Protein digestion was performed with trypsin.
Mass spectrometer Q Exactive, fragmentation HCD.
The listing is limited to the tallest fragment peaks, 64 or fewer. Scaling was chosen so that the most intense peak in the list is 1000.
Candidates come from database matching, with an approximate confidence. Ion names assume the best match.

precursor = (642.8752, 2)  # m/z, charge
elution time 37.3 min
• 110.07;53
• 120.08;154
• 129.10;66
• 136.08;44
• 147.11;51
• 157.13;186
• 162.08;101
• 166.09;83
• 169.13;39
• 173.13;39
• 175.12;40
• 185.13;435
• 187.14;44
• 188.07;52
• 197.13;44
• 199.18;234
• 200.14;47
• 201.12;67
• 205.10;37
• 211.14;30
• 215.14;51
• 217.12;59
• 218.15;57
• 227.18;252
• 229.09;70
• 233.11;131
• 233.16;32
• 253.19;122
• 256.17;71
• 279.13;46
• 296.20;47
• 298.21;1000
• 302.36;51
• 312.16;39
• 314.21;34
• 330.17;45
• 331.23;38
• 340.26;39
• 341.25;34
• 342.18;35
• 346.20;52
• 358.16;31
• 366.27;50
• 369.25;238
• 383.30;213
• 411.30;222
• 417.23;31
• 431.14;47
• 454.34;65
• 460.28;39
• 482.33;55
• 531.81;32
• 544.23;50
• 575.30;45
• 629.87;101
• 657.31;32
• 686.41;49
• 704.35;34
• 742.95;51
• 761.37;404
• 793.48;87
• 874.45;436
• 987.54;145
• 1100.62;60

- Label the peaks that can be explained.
  y1 at 147.11 | y2 at 218.15 | y3 at 331.23 | y4 at 460.28 | y5 at 575.30 | y6 at 704.35 | y7 at 761.37 | y8 at 874.45 | y9 at 987.54 | y10 at 1100.62 | b2 at 185.13 | b3 at 298.21 | b4 at 411.30 | y1-H2O at 129.10 | y2-H2O at 200.14 | y2-NH3 at 201.12 | y3-NH3 at 314.21 | a2 at 157.13 | a4 at 383.30 | int LI-CO at 199.18 | int LI at 227.18 | int LIL at 340.26 | int DEI at 358.16 | int GEDE at 431.14

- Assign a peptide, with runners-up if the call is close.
  1. LALILGEDEIAK [0.99]

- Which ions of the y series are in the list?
  y1, y2, y3, y4, y5, y6, y7, y8, y9 and y10.

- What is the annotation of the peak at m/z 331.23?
  The ion observed at m/z 331.23 is y3. It represents the last 3 residues (IAK), charge 1+.

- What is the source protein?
  Histidine--tRNA ligase (hisS, Q5ZV96), residues 384 to 395.

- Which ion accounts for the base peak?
  Peak m/z 298.21 -> b3: the first 3 residues (LAL), charge 1+.